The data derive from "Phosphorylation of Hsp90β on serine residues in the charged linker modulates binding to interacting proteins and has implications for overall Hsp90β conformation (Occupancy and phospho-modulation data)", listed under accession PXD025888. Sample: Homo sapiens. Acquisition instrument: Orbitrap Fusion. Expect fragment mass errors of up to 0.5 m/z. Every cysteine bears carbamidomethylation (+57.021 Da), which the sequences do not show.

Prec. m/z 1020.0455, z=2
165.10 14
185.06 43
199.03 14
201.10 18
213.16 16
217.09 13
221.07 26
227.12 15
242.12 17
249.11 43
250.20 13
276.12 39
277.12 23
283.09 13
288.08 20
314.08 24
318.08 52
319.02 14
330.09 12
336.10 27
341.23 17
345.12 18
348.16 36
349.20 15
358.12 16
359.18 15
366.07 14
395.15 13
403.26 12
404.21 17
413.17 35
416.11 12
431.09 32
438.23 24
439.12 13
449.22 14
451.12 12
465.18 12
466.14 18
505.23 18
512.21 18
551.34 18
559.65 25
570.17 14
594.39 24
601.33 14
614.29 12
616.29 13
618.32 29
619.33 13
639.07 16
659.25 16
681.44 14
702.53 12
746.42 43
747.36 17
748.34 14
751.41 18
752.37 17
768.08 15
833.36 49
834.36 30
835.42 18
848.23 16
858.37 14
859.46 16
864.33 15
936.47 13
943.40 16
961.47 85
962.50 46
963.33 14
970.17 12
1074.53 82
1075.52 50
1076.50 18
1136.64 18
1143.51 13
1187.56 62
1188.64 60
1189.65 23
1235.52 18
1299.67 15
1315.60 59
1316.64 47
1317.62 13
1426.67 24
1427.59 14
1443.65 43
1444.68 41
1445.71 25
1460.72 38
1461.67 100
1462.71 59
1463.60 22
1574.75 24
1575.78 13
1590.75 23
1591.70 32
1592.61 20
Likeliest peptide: TFSLFQQLIQSSFVVER[Label:13C(6)15N(4)]
Certainty: confident
Other possibilities: none close
Mods: a heavy SILAC label on R17 | Chemical formula: C88[13C]6H145N19[15N]4O27 | Precursor error: +0.1 ppm | Explained intensity: 43% | Protein's organism: Homo sapiens | Order taken from the database: T1-F2
Matched peaks: 185.06 -> y1 | 221.07 -> a2 | 249.11 -> b2 | 314.08 -> y2 | 318.08 -> b3-H2O | 336.10 -> b3 | 395.15 -> y3-H2O | 413.17 -> y3 | 431.09 -> b4-H2O | 449.22 -> b4 | 512.21 -> y4 | 594.39 -> y10^2 | 659.25 -> y5 | 746.42 -> y6 | 747.36 -> y6 13C | 833.36 -> y7 | 943.40 -> y8-H2O | 961.47 -> y8 | 962.50 -> y8 13C | 1074.53 -> y9 | 1075.52 -> y9 13C | 1187.56 -> y10 | 1315.60 -> y11 | 1316.64 -> y11 13C | 1426.67 -> y12-NH3 | 1427.59 -> y12-NH3 13C | 1443.65 -> y12 | 1444.68 -> y12 13C | 1590.75 -> y13